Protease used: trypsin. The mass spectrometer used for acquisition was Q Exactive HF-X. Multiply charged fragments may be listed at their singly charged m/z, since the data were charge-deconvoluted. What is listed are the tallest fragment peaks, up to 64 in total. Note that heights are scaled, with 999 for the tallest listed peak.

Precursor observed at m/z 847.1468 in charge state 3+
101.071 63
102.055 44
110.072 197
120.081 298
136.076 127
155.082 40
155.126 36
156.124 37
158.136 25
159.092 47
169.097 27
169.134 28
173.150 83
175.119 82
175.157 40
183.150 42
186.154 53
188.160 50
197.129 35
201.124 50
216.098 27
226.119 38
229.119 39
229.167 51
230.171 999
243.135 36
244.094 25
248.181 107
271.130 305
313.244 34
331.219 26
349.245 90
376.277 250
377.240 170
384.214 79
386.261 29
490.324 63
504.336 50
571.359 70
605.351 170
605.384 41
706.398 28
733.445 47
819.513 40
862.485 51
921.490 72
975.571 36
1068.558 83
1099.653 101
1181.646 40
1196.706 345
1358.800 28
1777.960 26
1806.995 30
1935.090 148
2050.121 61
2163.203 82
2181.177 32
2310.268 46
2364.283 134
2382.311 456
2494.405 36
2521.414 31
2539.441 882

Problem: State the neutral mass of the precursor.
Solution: Computed: 2538.419 Da. Method: (m/z − 1.00728) × 3.

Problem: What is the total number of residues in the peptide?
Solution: The peptide has 17 residues.

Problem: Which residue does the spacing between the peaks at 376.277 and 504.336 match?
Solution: The step is 128.059; glutamine (Q) has residue mass 128.059 and matches it.

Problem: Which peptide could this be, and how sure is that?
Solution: (tmt)-FIDTSQFILNRLEQTQK(tmt) - 0.99

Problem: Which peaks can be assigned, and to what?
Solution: [(230.171, "whole tag"), (2539.441, "p"), (120.081, "Imm-F"), (376.277, "y1"), (377.240, "b1"), (605.351, "b3"), (349.245, "a1"), (1068.558, "b7"), (2163.203, "y16"), (921.490, "b6"), (101.071, "Imm-Q"), (490.324, "b2"), (2050.121, "y15"), (862.485, "y5"), (504.336, "y2"), (733.445, "y4"), (102.055, "Imm-E"), (605.384, "y3"), (1181.646, "b8"), (975.571, "y6"), (1806.995, "b13"), (706.398, "b4"), (1358.800, "y9")]

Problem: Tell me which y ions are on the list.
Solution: y1, y2, y3, y4, y5, y6, y9, y15 and y16.

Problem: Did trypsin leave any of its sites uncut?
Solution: 1; cleavage was missed after R11.

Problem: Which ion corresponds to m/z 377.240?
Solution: You are looking at b1 at m/z 377.240, which corresponds to the first residue (F), charge 1+.

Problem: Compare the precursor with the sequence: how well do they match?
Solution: Theory gives m/z 847.1477; the error is then -1.0 ppm.